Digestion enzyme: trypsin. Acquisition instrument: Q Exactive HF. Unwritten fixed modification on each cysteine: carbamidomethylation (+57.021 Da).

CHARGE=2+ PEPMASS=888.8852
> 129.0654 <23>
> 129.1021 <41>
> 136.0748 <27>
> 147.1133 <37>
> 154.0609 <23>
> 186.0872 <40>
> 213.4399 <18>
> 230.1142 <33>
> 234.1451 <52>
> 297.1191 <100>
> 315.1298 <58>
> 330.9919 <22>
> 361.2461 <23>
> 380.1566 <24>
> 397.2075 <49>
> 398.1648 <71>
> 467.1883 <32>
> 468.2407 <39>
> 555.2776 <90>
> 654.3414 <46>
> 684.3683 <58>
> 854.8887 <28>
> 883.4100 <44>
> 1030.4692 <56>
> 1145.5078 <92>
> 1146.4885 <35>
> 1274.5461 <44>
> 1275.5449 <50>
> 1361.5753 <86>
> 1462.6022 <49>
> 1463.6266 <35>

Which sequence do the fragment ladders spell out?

Precursor neutral mass is 1775.756 Da (m/z 888.8852, charge state 2+).

y series read C-terminus first; origin at water plus a proton (19.018):
y1 147.1133: +128.0955 = K
y2 234.1451: +87.0318 = S
y3 397.2075: +163.0624 = Y
y4 468.2407: +71.0332 = A
y5 555.2776: +87.0369 = S
y6 654.3414: +99.0638 = V
y8 883.4100: +229.0686 = a gap that could be D + N
y9 1030.4692: +147.0592 = F
y10 1145.5078: +115.0386 = D
y11 1274.5461: +129.0383 = E
y12 1361.5753: +87.0292 = S
What remains between the final y ion and the whole peptide (MH+)? 415.19 = an unassigned stretch

Result: (415.19 Da)SEDF(229.0686 Da)VSAYSK, incomplete where a mass is shown.

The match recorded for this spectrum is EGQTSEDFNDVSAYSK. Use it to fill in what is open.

415.19 = EGQT (calculated 415.170)
229.0686 = ND (calculated 229.070)
The peptide's calculated mass is 1775.749 Da.

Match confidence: 99%
Explained peaks:
- y1-H2O, 129.1021
- imm. Y, 136.0748
- y1, 147.1133
- int GQ, 186.0872
- int QT, 230.1142
- y2, 234.1451
- b3-H2O, 297.1191
- b3, 315.1298
- y3, 397.2075
- b4-H2O, 398.1648
- y4, 468.2407
- y5, 555.2776
- y6, 654.3414
- y8, 883.4100
- y9, 1030.4692
- y10, 1145.5078
- y11, 1274.5461
- y11 isotope, 1275.5449
- y12, 1361.5753